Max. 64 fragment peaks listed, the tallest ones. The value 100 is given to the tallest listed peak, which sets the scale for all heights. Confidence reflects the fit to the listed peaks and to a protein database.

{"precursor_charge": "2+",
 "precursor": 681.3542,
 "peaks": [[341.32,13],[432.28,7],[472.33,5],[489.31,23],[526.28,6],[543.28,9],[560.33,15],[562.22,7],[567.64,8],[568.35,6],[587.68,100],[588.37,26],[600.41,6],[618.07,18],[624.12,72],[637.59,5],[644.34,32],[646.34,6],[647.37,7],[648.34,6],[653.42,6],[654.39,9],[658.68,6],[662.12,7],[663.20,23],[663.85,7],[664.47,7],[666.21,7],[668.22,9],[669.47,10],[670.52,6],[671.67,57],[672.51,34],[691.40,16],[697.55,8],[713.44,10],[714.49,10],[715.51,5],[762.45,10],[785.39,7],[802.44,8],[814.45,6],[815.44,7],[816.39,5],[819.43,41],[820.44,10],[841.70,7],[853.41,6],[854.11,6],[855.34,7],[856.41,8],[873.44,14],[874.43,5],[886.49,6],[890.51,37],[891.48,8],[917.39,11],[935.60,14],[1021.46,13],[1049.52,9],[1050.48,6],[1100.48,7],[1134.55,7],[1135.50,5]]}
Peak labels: 341.32 = b3; 432.28 = y4; 472.33 = b4; 489.31 = y5; 526.28 = b5-17; 543.28 = b5; 560.33 = y6; 600.41 = b6; 653.42 = b7-18; 654.39 = b7-17; 691.40 = y7; 762.45 = y8; 785.39 = b8-17; 802.44 = b8; 819.43 = y9; 820.44 = y9+i; 856.41 = b9-17; 873.44 = b9; 874.43 = b9+i; 890.51 = y10; 891.48 = y10+i; 1021.46 = y11; 1100.48 = b12; 1134.55 = y12; 1135.50 = y12+i
Leading candidate: INLMAGAMAGAVSR (confidence 0.99)
PTMs: none | Calculated mass: 1360.6955 Da | Matched intensity: 34% | Neutral mass: 1360.694 Da | Residues whose order the peaks leave open: I1-N2, A11-V12, S13-R14

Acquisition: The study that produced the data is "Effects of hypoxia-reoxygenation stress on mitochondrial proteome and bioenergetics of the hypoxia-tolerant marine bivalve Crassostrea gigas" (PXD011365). The sample was taken from Magallana gigas. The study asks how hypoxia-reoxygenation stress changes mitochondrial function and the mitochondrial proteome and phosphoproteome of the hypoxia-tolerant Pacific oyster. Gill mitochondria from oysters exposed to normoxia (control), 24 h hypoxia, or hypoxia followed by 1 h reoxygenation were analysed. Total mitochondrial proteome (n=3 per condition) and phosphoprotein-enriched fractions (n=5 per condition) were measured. Sample details: material: gill mitochondria; extract: phosphoprotein-enriched mitochondrial proteins. The peptides come from proteins digested with trypsin. MS2 resolution: low (0.5 m/z tolerance).